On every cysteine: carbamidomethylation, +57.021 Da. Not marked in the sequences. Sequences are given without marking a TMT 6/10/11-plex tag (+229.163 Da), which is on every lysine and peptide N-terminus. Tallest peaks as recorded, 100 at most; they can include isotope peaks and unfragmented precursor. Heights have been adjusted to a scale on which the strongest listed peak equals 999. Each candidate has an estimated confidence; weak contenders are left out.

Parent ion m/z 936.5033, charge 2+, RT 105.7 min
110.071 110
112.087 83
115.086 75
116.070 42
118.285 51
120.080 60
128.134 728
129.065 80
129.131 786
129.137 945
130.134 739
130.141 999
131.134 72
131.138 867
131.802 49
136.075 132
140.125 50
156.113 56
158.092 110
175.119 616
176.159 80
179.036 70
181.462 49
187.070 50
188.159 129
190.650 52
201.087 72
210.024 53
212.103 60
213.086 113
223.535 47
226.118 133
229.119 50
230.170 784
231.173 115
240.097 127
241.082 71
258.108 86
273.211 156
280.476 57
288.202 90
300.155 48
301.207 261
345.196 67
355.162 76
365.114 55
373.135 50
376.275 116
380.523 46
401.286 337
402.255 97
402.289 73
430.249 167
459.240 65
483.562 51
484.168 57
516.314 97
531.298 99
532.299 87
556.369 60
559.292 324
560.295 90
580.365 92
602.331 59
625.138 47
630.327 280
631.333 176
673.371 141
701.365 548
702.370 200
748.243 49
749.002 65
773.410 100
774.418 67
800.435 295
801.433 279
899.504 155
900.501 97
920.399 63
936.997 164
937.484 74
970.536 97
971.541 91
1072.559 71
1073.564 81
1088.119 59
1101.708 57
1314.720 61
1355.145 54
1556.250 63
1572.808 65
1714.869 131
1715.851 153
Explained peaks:
- immonium R-NH3, 112.09
- reporter ion, 128.13
- reporter ion, 129.13
- reporter ion, 129.14
- reporter ion, 130.13
- reporter ion, 130.14
- reporter ion, 131.13
- reporter ion, 131.14
- y(1)-NH3+, 158.09
- y(1)+, 175.12
- internal EA, 201.09
- internal DL, 229.12
- intact tag, 230.17
- intact tag isotope, 231.17
- internal EQ-H2O, 240.10
- internal EQ, 258.11
- a(1)+, 273.21
- y(2)+, 288.20
- internal VAE, 300.16
- b(1)+, 301.21
- internal QED, 373.14
- y(3)+, 401.29
- a(2)+, 402.26
- y(3)+ isotope, 402.29
- b(2)+, 430.25
- y(4)+, 516.31
- a(3)+, 531.30
- b(3)+, 559.29
- b(3)+ isotope, 560.30
- a(4)+, 602.33
- b(4)+, 630.33
- b(4)+ isotope, 631.33
- a(5)+, 673.37
- b(5)+, 701.37
- b(5)+ isotope, 702.37
- y(6)+, 773.41
- y(6)+ isotope, 774.42
- b(6)+, 800.44
- b(6)+ isotope, 801.43
- b(7)+, 899.50
- b(7)+ isotope, 900.50
- b(8)+, 970.54
- b(8)+ isotope, 971.54
- y(9)+, 1072.56
- y(9)+ isotope, 1073.56
What it could be:
  AEEAAVVAEQEDLLR (very high, 99%)
Formula: C77[13C]4H135N20[15N]O29
Precursor error: +4.3 ppm
Intensity explained: 77%
Bond coverage: 13 of 14
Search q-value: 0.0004
Source protein: Golgin subfamily A member 1 (GOLGA1, Q92805)
Residues: 557-571
Organism: Homo sapiens
Observed mass: 1870.992 Da
Order taken from the database: Q10-E11

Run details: The specimen is from Homo sapiens. Conditions of this sample: strain: KKU-213; material: biliary tract cancer cells; extract: whole proteome. Protease used: trypsin. Which instrument? Q Exactive.